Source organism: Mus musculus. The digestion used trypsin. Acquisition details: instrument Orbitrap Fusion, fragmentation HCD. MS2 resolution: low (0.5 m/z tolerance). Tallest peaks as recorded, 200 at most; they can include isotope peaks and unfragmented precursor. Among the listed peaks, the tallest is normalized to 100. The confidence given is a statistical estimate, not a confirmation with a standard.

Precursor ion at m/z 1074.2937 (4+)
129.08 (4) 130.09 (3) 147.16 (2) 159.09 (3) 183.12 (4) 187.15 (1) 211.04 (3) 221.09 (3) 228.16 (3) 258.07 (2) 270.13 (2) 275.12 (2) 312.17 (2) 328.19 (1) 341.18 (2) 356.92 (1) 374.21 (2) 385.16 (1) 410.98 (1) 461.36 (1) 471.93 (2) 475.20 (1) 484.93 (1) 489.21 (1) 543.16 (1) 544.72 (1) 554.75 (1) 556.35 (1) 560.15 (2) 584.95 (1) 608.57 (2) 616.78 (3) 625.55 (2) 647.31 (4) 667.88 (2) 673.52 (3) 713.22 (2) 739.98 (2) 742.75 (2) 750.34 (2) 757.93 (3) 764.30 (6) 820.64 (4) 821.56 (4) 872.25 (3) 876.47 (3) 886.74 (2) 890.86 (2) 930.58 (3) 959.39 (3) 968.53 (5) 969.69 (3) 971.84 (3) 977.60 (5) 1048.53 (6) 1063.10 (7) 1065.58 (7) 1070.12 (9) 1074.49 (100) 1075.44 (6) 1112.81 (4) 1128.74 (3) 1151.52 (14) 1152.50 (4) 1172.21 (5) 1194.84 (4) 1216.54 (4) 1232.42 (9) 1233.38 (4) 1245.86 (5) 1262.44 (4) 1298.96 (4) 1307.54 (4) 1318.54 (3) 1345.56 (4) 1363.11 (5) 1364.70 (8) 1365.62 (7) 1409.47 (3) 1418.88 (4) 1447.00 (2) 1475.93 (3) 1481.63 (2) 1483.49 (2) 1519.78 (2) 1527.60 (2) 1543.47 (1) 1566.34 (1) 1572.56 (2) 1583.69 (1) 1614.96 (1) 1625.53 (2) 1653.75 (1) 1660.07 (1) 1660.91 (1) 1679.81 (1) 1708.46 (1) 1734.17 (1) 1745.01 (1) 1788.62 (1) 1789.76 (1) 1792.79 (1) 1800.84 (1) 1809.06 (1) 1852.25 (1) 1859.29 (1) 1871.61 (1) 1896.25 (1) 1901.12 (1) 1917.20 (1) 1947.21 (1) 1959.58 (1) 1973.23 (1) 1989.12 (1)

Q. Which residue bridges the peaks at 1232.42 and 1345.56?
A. gap=113.14; residue=leucine or isoleucine (L/I); residue mass=113.08

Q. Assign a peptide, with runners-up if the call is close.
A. [-17.0265]-QSSGEKLMDGSEILSLLESARKPTEFIGGVSSTTQSWVQK
Est. probability: 99%

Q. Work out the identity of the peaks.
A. 1151.52 is y10; 1232.42 is b12; 1070.12 is p-H2O^4; 1364.70 is y13; 1365.62 is y13+i; 1048.53 is b30^3; 977.60 is y8; 1172.21 is b22^2; 1245.86 is b36^3; 129.08 is y1-H2O; 1152.50 is y10+i; 1112.81 is y31^3; 1233.38 is b12+i; 1418.88 is y26^2; 647.31 is y5; 1194.84 is y33^3; 1345.56 is b13; 1307.54 is y12; 1409.47 is b26^2; 159.09 is immonium W; 673.52 is b13^2; 959.39 is b9; 616.78 is b12^2; 876.47 is y7; 374.21 is y3; 1572.56 is b30^2; 275.12 is y2; 886.74 is b17^2; 560.15 is y4; 713.22 is b7; 147.16 is y1; 1527.60 is b15-H2O; 489.21 is y8^2

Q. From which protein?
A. Band 4.1-like protein 3 (Epb41l3, Q9WV92), residues 625 to 664.

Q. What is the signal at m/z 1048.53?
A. The signal at m/z 1048.53 is annotated b30^3: the first 30 residues (QSSGEKLMDGSEILSLLESARKPTEFIGGV), charge 3+.

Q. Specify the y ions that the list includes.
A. y1, y2, y3, y4, y5, y7, y8, y10, y12, y13, y26, y31 and y33.